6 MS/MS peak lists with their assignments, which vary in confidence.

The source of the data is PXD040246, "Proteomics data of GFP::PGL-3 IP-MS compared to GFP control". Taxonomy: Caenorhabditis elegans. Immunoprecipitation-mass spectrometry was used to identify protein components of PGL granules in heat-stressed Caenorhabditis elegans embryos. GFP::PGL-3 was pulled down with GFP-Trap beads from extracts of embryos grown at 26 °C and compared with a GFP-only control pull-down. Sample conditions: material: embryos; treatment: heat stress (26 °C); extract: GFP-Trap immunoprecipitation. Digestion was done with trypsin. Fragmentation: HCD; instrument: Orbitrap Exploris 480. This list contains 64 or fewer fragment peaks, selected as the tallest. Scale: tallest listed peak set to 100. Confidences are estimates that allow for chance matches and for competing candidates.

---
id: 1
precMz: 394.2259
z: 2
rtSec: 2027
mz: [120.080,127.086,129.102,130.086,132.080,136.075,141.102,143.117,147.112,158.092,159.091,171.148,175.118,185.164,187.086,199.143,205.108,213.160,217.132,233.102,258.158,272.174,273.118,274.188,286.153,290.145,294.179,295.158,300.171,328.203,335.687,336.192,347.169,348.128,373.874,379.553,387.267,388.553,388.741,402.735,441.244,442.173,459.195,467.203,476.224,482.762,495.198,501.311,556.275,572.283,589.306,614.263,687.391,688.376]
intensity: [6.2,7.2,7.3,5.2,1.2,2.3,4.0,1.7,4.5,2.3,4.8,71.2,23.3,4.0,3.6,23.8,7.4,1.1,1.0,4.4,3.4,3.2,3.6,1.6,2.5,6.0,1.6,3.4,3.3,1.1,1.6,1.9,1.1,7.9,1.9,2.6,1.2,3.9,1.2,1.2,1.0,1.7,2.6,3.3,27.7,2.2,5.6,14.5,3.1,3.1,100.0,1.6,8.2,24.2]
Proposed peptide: no confident match

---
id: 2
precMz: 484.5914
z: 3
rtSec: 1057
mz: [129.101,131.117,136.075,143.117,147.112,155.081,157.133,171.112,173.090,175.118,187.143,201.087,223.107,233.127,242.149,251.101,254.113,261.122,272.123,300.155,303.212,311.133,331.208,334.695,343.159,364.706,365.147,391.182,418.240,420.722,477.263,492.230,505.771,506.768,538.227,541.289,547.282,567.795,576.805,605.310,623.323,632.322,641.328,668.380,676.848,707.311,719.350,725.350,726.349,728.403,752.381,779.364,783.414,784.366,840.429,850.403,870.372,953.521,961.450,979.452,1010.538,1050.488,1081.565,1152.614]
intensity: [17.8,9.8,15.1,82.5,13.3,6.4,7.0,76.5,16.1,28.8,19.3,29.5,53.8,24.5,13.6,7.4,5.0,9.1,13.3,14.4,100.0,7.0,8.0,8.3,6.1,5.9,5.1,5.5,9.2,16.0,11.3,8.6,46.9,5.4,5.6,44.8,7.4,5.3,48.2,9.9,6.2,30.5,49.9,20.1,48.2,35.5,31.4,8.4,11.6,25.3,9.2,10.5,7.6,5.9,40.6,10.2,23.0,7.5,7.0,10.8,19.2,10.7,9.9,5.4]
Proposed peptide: unknown

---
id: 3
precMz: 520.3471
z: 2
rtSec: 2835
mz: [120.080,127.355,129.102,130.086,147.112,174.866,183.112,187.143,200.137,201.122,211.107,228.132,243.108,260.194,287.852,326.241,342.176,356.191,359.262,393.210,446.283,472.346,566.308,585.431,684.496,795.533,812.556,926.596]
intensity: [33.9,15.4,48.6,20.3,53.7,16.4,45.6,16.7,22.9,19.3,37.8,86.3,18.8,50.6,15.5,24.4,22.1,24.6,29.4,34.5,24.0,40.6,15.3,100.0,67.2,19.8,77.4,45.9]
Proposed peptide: LNQVLLVLK (99%)
Chemical formula: C49H90N12O12
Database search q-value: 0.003
Fragment assignments:
* 129.10 = y1-H2O
* 130.09 = y1-NH3
* 147.11 = y1
* 200.14 = a2
* 211.11 = b2-NH3
* 228.13 = b2
* 243.11 = internal NQ
* 260.19 = y2
* 326.24 = internal VLL
* 342.18 = internal NQV
* 356.19 = b3
* 359.26 = y3
* 472.35 = y4
* 585.43 = y5
* 684.50 = y6
* 795.53 = y7-NH3
* 812.56 = y7
* 926.60 = y8

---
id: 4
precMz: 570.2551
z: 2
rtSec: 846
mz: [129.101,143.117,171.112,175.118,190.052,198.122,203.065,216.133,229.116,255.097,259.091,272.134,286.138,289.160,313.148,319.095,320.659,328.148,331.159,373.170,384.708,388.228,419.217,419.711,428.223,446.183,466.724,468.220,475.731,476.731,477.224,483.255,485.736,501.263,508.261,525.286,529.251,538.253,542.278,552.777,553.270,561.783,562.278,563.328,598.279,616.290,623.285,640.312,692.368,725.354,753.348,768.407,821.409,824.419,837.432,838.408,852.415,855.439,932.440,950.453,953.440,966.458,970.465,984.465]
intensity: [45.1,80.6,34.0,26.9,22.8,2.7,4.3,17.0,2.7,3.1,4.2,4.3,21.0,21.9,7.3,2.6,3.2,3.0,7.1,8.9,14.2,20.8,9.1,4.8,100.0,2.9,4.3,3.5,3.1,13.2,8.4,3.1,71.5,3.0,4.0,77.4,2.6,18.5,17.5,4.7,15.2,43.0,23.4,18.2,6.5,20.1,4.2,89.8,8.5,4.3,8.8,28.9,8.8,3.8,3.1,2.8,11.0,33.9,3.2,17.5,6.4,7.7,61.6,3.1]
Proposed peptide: [+42.0106]-M[+15.9949]EEEPYKR (75%)
Fragment assignments:
* 175.12 = y1
* 190.05 = b1
* 255.10 = b2-CH4SO
* 319.10 = b2
* 466.72 = y7-H2O(2+)
* 475.73 = y7(2+)
* 538.25 = precursor-CH4SO(2+)
* 563.33 = y4
* 692.37 = y5
* 821.41 = y6
* 932.44 = y7-H2O
* 950.45 = y7

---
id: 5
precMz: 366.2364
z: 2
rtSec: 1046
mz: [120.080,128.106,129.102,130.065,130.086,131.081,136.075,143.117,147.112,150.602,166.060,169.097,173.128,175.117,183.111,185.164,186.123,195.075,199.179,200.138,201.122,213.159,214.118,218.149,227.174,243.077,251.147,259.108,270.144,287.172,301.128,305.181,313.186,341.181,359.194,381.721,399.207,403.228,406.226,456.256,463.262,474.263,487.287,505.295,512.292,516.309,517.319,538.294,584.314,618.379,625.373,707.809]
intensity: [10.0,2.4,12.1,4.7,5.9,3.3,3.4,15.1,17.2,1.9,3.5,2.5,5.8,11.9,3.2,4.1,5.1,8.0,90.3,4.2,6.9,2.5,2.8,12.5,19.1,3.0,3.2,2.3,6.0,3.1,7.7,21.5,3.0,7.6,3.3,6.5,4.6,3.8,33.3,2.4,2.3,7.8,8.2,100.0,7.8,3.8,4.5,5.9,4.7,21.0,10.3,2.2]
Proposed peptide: LIVTSAK (98%)
Chemical formula: C33H62N8O10
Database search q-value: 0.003
Fragment assignments:
* 129.10 = y1-H2O
* 130.09 = y1-NH3
* 147.11 = y1
* 185.16 = internal IV-CO
* 199.18 = a2
* 200.14 = y2-H2O
* 201.12 = y2-NH3
* 213.16 = internal IV
* 218.15 = y2
* 227.17 = b2
* 287.17 = y3-H2O
* 305.18 = y3
* 359.19 = internal VTSA
* 406.23 = y4
* 487.29 = y5-H2O
* 505.30 = y5
* 618.38 = y6

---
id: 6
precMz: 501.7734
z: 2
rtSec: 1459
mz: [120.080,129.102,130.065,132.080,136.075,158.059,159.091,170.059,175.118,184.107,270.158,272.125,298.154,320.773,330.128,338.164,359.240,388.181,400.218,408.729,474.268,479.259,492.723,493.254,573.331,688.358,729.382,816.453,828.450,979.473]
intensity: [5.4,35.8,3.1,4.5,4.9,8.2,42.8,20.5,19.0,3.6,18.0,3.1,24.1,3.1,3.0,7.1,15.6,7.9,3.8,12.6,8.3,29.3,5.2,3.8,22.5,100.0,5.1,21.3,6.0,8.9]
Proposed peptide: WKDVDLAR (98%)
Chemical formula: C45H71N13O13
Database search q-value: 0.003
Fragment assignments:
* 159.09 = imm W
* 175.12 = y1
* 298.15 = b2-NH3
* 330.13 = internal DVD
* 359.24 = y3
* 400.22 = y7-NH3(2+)
* 408.73 = y7(2+)
* 474.27 = y4
* 493.25 = precursor-NH3(2+)
* 573.33 = y5
* 688.36 = y6
* 816.45 = y7